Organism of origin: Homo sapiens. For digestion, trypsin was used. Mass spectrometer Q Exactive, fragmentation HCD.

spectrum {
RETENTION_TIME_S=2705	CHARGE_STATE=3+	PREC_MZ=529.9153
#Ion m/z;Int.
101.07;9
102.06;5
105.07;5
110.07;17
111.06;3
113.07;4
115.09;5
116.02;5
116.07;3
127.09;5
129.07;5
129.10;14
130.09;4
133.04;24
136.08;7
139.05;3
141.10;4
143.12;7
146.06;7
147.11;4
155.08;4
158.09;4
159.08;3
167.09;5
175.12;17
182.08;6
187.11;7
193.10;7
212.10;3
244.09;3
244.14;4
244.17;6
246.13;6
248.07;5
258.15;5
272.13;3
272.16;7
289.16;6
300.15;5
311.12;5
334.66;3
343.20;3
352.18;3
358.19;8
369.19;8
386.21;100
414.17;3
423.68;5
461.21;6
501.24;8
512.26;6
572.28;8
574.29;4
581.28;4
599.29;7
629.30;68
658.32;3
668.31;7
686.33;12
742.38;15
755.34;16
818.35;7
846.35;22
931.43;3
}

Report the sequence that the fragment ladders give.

For the precursor at m/z 529.9153 in charge state 3+, the neutral mass is 1586.724 Da.

Starting from water plus a proton (19.018), the y series reads from the C-terminus:
y1 175.12: +156.10 = R
y2 289.16: +114.04 = N
y3 386.21: +97.05 = P
y4 501.24: +115.03 = D
y5 572.28: +71.04 = A
y6 629.30: +57.02 = G
y7 742.38: +113.08 = L/I
Final y -> MH+: 845.35 = an unread stretch

b ions in order from the N-terminus, measured from a proton (1.007):
b2 244.14: +243.13 = tentatively D + K, or R + S, order unknown
b3 358.19: +114.05 = N
b5 512.26: +154.07 = tentatively G + P, order unknown
b6 599.29: +87.03 = S
b7 686.33: +87.04 = S
b8 846.35: +160.02 = C(+57.02)

These steps get as far as [gap 243.13]N[gap 154.07]SSC(cam)LGADPNR, leaving the gaps open. L is written for L/I.

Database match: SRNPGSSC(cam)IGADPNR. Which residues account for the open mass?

243.13 Da is SR, whose residues add up to 243.133.
154.07 Da is PG, whose residues add up to 154.074.
The whole peptide comes to 1586.722 Da, against 1586.724 measured.

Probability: 99%
Assignments:
mz,ion
386.21,y3
629.30,y6
133.04,imm C(cam)
846.35,b8
175.12,y1
742.38,y7
686.33,b7
101.07,int. GA-CO
358.19,b3
572.28,y5
369.19,y3-NH3
501.24,y4
668.31,b7-H2O
599.29,b6
512.26,b5
289.16,y2
423.68,b8++
129.07,int. GA
127.09,int. PG-CO
300.15,b6++
248.07,int. SC(cam)
158.09,y1-NH3
244.14,b2
581.28,b6-H2O
155.08,int. PG
244.09,int. GAD
212.10,int. NP
272.13,y2-NH3
334.66,b7-H2O++